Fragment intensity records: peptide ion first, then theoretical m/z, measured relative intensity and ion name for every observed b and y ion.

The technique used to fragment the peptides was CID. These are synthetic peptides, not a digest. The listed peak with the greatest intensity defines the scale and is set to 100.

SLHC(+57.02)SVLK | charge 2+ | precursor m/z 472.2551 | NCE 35
147.113 2 y1
201.123 3 b2
260.197 3 y2
293.126 1 b5++
338.182 6 b3
359.265 2 y3
372.197 100 y6++
399.202 1 b7++
428.739 3 y7++
446.297 11 y4
498.213 1 b4
585.245 1 b5
606.328 16 y5
684.313 5 b6
743.387 16 y6
797.397 8 b7
856.471 1 y7

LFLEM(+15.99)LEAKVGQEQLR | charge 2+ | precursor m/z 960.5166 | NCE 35
288.203 1 y2
374.244 2 b3
416.262 9 y3
503.286 4 b4
545.304 10 y4
546.294 2 b9++
579.317 1 y10++
624.339 1 b11++
635.859 1 y11++
650.322 8 b5
673.363 8 y5
709.377 14 y12++
730.384 100 y6
752.889 1 b13++
763.406 6 b6
773.898 8 y13++
829.453 69 y7
830.440 45 y14++
873.461 3 b15++
892.448 11 b7
957.548 1 y8
963.486 7 b8
1028.585 64 y9
1091.581 4 b9
1157.627 33 y10
1190.649 41 b10
1247.670 6 b11
1270.711 24 y11
1375.729 5 b12
1417.747 6 y12
1504.772 5 b13
1546.789 3 y13
1632.830 2 b14
1659.873 2 y14
1745.914 7 b15

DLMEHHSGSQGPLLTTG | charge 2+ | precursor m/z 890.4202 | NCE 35
278.135 1 y3
360.159 1 b3
391.219 1 y4
454.190 1 b8++
489.201 1 b4
497.706 1 b9++
504.303 1 y5
561.735 1 b10++
577.794 1 y12++
590.246 4 b11++
601.356 5 y6
626.260 4 b5
638.772 6 b12++
646.323 2 y13++
658.377 9 y7
695.314 67 b13++
710.844 2 y14++
751.856 100 b14++
763.319 8 b6
776.365 4 y15++
786.436 4 y8
802.380 36 b15++
832.907 15 y16++
850.351 7 b7
852.904 17 b16++
873.468 5 y9
907.373 3 b8
930.489 1 y10
994.405 4 b9
1017.521 3 y11
1122.463 22 b10
1154.580 3 y12
1179.485 12 b11
1276.537 1 b12
1291.639 4 y13
1389.622 10 b13
1420.682 1 y14
1502.706 4 b14
1551.722 1 y15

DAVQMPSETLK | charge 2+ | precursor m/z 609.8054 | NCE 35
187.071 7 b2
260.197 2 y2
286.140 27 b3
289.163 1 y5++
337.690 3 y6++
361.245 3 y3
403.210 1 y7++
414.198 14 b4
467.239 23 y8++
490.287 1 y4
516.773 47 y9++
545.239 55 b5
552.292 2 y10++
577.319 4 y5
642.292 1 b6
674.372 100 y6
729.324 1 b7
805.412 72 y7
858.366 3 b8
933.471 63 y8
959.414 4 b9
1032.539 2 y9
1072.498 4 b10

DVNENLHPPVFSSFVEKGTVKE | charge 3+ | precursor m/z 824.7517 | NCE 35
267.150 1 y5++
276.155 14 y2
329.146 4 b3
331.198 2 y6++
375.224 5 y3
445.253 7 y8++
458.188 8 b4
460.217 6 b8++
476.271 3 y4
518.787 7 y9++
533.293 15 y5
558.278 4 b10++
562.303 11 y10++
572.231 8 b5
605.819 13 y11++
631.812 11 b11++
661.388 30 y6
675.328 8 b12++
679.354 20 y12++
685.315 37 b6
718.844 16 b13++
777.414 24 y14++
790.430 68 y7
792.378 42 b14++
889.499 37 y8
894.470 100 y16++
906.434 7 b16++
919.427 7 b8
951.012 19 y17++
970.481 12 b17++
1008.033 56 y18++
1016.480 10 b9
1036.567 24 y9
1049.516 17 b19++
1072.555 19 y19++
1099.050 34 b20++
1115.548 34 b10
1123.599 19 y10
1129.576 60 y20++
1163.097 21 b21++
1210.631 20 y11
1262.616 10 b11
1349.648 4 b12
1357.700 10 y12
1436.680 4 b13
1456.768 1 y13
1553.821 2 y14
1583.749 4 b14
1650.874 4 y15
1682.817 5 b15
1811.860 3 b16

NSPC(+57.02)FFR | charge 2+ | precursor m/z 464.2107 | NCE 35
175.119 1 y1
202.082 25 b2
299.135 7 b3
315.147 1 y4++
322.187 2 y2
363.673 100 y5++
407.189 7 y6++
459.166 1 b4
469.256 2 y3
606.234 1 b5
629.286 1 y4
726.339 88 y5
753.302 1 b6
813.371 1 y6

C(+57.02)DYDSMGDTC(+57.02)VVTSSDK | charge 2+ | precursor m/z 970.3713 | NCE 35
276.065 1 b2
349.172 3 y3
436.204 13 y4
439.128 9 b3
448.213 2 y8++
537.251 50 y5
554.155 14 b4
556.250 1 y10++
636.320 35 y6
641.187 7 b5
650.281 3 y12++
735.388 15 y7
751.311 3 y14++
772.228 24 b6
829.249 4 b7
832.843 13 y15++
890.356 2 y16++
895.419 29 y8
944.276 17 b8
996.467 30 y9
1045.324 7 b9
1111.494 15 y10
1168.515 100 y11
1205.354 4 b10
1299.556 25 y12
1304.423 16 b11
1386.588 40 y13
1403.491 28 b12
1501.615 16 y14
1504.539 6 b13
1591.571 5 b14
1664.678 6 y15
1678.603 3 b15
1793.630 2 b16

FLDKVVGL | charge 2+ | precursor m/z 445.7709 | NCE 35
132.102 2 y1
189.123 16 y2
258.181 1 y5++
261.160 30 b2
288.192 6 y3
351.713 1 b6++
372.237 1 y7++
376.187 3 b3
380.224 1 b7++
387.260 1 y4
504.282 2 b4
515.355 4 y5
603.350 8 b5
630.382 100 y6
702.419 32 b6
743.466 5 y7
759.440 8 b7

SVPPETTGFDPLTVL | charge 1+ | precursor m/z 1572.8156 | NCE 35
510.256 1 b5
542.355 1 y5
611.304 1 b6
657.382 1 y6
712.351 1 b7
769.373 1 b8
804.450 1 y7
861.472 1 y8
916.441 2 b9
962.519 1 y9
1031.468 9 b10
1063.567 1 y10
1128.521 1 b11
1192.610 1 y11
1241.605 3 b12
1289.662 2 y12
1342.652 4 b13
1386.715 100 y13
1441.721 19 b14
1485.784 1 y14

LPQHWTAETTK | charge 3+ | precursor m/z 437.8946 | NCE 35
147.113 2 y1
175.108 1 y3++
211.144 3 b2
238.634 1 b4++
248.160 1 y2
275.148 1 y5++
325.671 2 y6++
331.674 5 b5++
339.203 1 b3
349.208 1 y3
382.198 3 b6++
417.716 3 b7++
418.711 4 y7++
476.262 5 b4
478.251 3 y4
482.238 2 b8++
487.241 3 y8++
532.762 2 b9++
549.288 9 y5
551.270 6 y9++
583.285 4 b10++
599.796 100 y10++
650.336 5 y6
662.341 1 b5
763.389 1 b6
834.426 1 b7
836.415 2 y7
963.468 1 b8
973.474 2 y8
1101.532 1 y9

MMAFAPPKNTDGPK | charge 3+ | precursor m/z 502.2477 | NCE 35
147.113 1 y1
151.097 1 y3++
244.166 1 y2
259.134 1 y5++
263.088 8 b2
301.187 3 y3
316.156 1 y6++
334.125 2 b3
380.203 1 y7++
416.214 1 y4
428.730 1 y8++
437.719 1 b8++
477.256 6 y9++
481.194 2 b4
494.741 1 b9++
512.775 3 y10++
517.262 1 y5
545.265 1 b10++
552.231 1 b5
586.309 11 y11++
602.778 1 b11++
621.828 100 y12++
631.289 1 b12++
631.305 1 y6
649.284 1 b6
679.815 1 b13++
687.348 41 y13++
746.336 1 b7
759.400 1 y7
856.452 1 y8
953.505 1 y9
1024.542 1 y10

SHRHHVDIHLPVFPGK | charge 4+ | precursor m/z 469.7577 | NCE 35
147.113 2 y1
151.097 1 y3++
173.424 1 b4+++
191.103 1 b3++
204.134 1 y2
219.111 1 b5+++
225.098 2 b2
252.133 3 b6+++
274.166 1 y5++
290.476 1 b7+++
298.845 1 y8+++
301.187 9 y3
322.692 43 y6++
328.162 3 b5++
328.170 3 b8+++
336.539 1 y9+++
373.857 28 b9+++
379.234 11 y7++
381.199 4 b3
411.551 40 b10+++
435.210 30 b7++
447.763 5 y8++
448.255 19 y4
453.591 19 y12+++
476.925 6 b12+++
491.752 6 b8++
499.277 2 y13+++
504.305 21 y9++
518.258 4 b4
525.948 4 b13+++
547.324 11 y5
551.311 6 y14+++
558.299 3 b14+++
560.281 100 b9++
611.353 8 y11++
616.823 59 b10++
644.377 45 y6
655.317 10 b5
665.350 2 b11++
714.884 3 b12++
748.412 1 y13++
754.386 2 b6
757.461 4 y7
788.418 4 b13++
826.463 1 y14++
836.945 1 b14++
865.455 1 b15++
869.413 2 b7
894.520 1 y8
982.497 2 b8
1122.631 1 y10

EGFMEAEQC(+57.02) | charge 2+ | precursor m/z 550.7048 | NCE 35
179.048 16 y1
187.071 2 b2
307.107 34 y2
334.140 8 b3
436.150 36 y3
465.180 34 b4
507.187 100 y4
594.223 98 b5
636.229 35 y5
665.260 64 b6
767.270 7 y6
794.303 66 b7
914.338 1 y7
922.361 52 b8

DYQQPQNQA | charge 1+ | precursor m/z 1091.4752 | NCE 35
332.156 1 y3
407.156 1 b3
460.215 1 y4
535.215 3 b4
557.268 100 y5
632.267 1 b5
685.326 14 y6
760.326 6 b6
813.385 10 y7
874.369 15 b7
976.448 1 y8
1002.428 62 b8